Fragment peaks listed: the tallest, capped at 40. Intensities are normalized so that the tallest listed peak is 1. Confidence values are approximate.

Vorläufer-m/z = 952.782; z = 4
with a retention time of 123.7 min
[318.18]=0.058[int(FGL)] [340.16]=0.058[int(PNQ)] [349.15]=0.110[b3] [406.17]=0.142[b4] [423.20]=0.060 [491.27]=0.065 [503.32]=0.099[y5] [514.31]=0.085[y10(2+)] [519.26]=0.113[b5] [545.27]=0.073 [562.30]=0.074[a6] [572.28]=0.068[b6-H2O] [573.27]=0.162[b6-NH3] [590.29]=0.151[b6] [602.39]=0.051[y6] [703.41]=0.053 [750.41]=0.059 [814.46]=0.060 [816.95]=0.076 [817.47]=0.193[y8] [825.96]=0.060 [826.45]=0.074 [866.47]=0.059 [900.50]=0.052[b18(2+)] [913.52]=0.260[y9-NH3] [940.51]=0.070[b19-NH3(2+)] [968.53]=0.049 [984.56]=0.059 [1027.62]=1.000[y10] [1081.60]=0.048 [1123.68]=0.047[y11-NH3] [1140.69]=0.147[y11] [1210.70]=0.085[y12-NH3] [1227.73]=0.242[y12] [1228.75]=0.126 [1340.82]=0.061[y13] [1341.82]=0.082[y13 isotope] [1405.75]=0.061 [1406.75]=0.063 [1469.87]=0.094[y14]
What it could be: {"NSFGLAPAAPLQVHVPLSPNQTVEISLPLNTVGSVLK": "90%"}
Modifications: none
Intensity explained: 77%
Backbone bonds with an ion: 13 of 36
Order not shown by the fragments: N1-F3, P7-S18, P19-V23, P28-L29, N30-T31, G33-K37

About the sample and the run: Derived from Mus musculus. enzyme=trypsin. Acquisition details: instrument Orbitrap Exploris 480, fragmentation HCD.